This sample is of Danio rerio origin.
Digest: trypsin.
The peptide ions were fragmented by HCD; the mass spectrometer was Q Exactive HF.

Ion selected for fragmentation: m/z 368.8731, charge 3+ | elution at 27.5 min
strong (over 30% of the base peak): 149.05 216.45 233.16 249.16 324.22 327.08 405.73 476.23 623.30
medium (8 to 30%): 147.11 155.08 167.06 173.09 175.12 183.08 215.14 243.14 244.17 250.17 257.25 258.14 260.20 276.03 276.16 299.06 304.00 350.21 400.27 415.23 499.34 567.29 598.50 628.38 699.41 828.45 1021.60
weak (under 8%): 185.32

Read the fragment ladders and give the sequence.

The neutral mass of the precursor (m/z 368.8731, 3+) is 1103.597 Da.

y ions: C-terminus first, starting mass water plus a proton (19.018):
y1 147.11: +128.09 = K
y2 244.17: +97.06 = P
y3 400.27: +156.10 = R
y4 499.34: +99.07 = V
y5 628.38: +129.04 = E
y6 699.41: +71.03 = A
y7 828.45: +129.04 = E
The whole peptide (MH+) lies 276.15 above the last y ion, matching perhaps L/I + Y (order unknown)

Together the steps give {276.15}EAEVRPK, with each open stretch written as its mass.

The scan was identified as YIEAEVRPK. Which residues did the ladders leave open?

YI accounts for the 276.15 gap (calc. 276.147).
Total: 1103.598 Da calculated, 1103.597 Da from the precursor.

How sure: 99%
Interpreted peaks: y7-H2O^2 = 405.73, a2 = 249.16, y5 = 628.38, y6 = 699.41, y1 = 147.11, y3 = 400.27, y4 = 499.34, y7 = 828.45, y2 = 244.17, y4^2 = 250.17, y6^2 = 350.21